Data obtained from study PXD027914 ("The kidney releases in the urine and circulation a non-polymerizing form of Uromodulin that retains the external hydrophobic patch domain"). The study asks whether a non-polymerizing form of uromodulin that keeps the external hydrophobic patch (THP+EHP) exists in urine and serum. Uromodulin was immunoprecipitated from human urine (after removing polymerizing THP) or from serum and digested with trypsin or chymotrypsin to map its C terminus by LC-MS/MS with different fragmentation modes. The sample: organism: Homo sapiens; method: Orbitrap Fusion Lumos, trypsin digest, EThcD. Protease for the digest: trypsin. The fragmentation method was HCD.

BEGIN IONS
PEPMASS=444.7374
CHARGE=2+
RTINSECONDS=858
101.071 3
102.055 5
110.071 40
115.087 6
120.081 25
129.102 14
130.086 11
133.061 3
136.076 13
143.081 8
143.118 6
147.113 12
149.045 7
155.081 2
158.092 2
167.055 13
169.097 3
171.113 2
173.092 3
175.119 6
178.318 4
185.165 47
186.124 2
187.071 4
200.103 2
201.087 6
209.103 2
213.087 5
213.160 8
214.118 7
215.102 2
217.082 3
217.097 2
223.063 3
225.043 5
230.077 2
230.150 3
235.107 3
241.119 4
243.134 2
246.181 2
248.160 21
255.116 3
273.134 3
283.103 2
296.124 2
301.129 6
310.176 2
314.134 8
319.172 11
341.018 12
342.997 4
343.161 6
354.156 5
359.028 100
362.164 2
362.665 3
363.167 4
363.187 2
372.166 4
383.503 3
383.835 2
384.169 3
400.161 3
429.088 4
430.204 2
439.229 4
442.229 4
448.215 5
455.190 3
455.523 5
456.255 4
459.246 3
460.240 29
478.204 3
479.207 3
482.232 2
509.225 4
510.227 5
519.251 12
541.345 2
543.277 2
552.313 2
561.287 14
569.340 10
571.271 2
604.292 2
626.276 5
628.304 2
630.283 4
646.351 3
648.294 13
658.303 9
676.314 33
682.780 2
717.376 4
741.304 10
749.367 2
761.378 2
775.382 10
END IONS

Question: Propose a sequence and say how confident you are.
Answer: LVDTPDTK (0.99)

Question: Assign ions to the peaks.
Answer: a2 = 185.165; y6 = 676.314; y4 = 460.240; y2 = 248.160; y1-H2O = 129.102; y5 = 561.287; y1 = 147.113; y1-NH3 = 130.086; y7 = 775.382; y6-H2O = 658.303; b2 = 213.160; int DTP = 314.134; y4-H2O = 442.229; y2-H2O = 230.150; int DTP-H2O = 296.124; y5-H2O = 543.277; b3-H2O = 310.176; y3 = 363.187
Looks chimeric with: KQAQILEAEGSR (3+), giving y1 = 175.119; y3 = 319.172; y4 = 448.215; b4 = 456.255; y5 = 519.251; b5 = 569.340; y6 = 648.294; y7 = 761.378